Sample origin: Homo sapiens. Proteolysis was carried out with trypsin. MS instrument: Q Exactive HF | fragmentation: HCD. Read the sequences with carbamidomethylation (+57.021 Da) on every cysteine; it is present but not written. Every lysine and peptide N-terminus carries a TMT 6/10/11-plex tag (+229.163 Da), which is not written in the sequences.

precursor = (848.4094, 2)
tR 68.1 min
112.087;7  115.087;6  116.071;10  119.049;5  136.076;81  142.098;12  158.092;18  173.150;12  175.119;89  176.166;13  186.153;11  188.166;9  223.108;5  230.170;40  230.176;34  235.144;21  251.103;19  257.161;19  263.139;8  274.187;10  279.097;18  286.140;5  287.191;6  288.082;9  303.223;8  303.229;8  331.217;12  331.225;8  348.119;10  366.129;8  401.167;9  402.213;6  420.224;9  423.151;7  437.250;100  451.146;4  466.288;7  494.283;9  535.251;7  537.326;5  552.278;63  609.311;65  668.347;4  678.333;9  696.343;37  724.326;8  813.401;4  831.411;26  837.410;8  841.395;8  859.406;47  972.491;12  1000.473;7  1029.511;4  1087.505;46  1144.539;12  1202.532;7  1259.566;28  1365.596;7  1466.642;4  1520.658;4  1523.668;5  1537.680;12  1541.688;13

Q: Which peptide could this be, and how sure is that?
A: TYDSYLGDDYVR
Certainty: firm, 99%

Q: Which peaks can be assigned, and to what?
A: imm(R-NH3) (112.087), imm(Y) (136.076), y1-NH3 (158.092), y1 (175.119), int SY-CO (223.108), cleaved tag (230.170), int YV-CO (235.144), int SY (251.103), y2-NH3 (257.161), int YV (263.139), y2 (274.187), int YD (279.097), int LGD (286.140), int GDD (288.082), a1 (303.223), b1 (331.217), int YDS-H2O (348.119), int YDS (366.129), int LGDD (401.167), y3-NH3 (420.224), y3 (437.250), int GDDY (451.146), a2 (466.288), b2 (494.283), y4-NH3 (535.251), y4 (552.278), b3 (609.311), a4 (668.347), b4-H2O (678.333), b4 (696.343), y6 (724.326), a5 (831.411), y7 (837.410), b5-H2O (841.395), b5 (859.406), b6 (972.491), y8 (1000.473), b7 (1029.511), y9 (1087.505), b8 (1144.539), y10 (1202.532), b9 (1259.566), y11 (1365.596)

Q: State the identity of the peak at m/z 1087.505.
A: Ion: y9. m/z: 1087.505. Corresponds to the last 9 residues (SYLGDDYVR), charge 1+.